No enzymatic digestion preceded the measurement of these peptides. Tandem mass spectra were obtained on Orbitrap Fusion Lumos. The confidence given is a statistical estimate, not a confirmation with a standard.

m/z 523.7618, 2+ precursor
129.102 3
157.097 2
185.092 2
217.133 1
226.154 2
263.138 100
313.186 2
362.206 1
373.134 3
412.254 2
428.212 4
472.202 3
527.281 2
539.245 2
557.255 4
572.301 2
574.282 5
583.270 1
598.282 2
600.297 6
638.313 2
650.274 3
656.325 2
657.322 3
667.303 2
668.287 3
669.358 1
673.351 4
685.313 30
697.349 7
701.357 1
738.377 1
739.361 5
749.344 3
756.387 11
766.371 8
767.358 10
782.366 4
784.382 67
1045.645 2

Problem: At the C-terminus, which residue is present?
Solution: Phenylalanine, i.e. F.

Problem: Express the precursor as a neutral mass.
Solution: 1045.509 Da; that is (m/z − 1.00728) times 2.

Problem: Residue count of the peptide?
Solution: 9 residues long.

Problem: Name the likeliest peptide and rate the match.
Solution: SPKDEQVPF - 99%

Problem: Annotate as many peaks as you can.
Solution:
263.138  y2
362.206  y3
185.092  b2
313.186  b3
428.212  b4
557.255  b5
685.313  b6
784.382  b7
539.245  b5-18
667.303  b6-18
668.287  b6-17
766.371  b7-18
767.358  b7-17
157.097  a2
657.322  a6
756.387  a7
226.154  internal PK
373.134  internal DEQ
472.202  internal DEQV
598.282  internal PKDEQ
697.349  internal PKDEQV